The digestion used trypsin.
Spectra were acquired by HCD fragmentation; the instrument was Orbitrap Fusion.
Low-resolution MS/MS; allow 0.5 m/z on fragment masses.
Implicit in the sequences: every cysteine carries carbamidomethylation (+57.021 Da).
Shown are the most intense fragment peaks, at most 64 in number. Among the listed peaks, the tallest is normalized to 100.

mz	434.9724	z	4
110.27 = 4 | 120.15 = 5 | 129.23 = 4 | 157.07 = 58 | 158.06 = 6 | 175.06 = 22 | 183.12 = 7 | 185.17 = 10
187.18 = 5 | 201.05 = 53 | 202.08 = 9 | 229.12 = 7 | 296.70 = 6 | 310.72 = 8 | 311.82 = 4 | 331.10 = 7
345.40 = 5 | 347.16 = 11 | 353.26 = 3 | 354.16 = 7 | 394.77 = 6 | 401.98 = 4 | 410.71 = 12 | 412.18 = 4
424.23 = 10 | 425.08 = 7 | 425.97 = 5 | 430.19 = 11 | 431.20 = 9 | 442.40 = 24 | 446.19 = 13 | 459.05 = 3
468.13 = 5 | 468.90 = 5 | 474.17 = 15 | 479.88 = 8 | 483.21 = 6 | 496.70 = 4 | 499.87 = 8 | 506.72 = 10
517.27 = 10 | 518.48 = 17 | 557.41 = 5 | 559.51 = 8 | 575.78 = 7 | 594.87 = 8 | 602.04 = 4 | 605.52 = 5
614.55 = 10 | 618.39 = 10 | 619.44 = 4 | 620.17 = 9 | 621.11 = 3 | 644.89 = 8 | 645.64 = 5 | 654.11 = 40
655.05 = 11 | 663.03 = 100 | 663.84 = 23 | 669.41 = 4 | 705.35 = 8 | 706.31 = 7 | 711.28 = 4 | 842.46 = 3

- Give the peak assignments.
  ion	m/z
y1	175.06
y3	347.16
y4	446.19
y5	517.27
y6	618.39
y7	705.35
y8	842.46
y10²⁺	557.41
y11²⁺	614.55
y12²⁺	663.03
y12³⁺	442.40
y14³⁺	518.48
b2	185.17
y1-H2O or a2	157.07
y6 13C	619.44

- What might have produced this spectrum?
  ALDLPNRDHSTAVGDR
Certainty: 0.99

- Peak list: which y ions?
  y1, y3, y4, y5, y6, y7, y8, y10, y11, y12 and y14.

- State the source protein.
  Alpha/beta hydrolase (KEC54_01795, A0AAX3WFW1), residues 229 to 244; it is shared, with other genes numbering 2.

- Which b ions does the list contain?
  b2.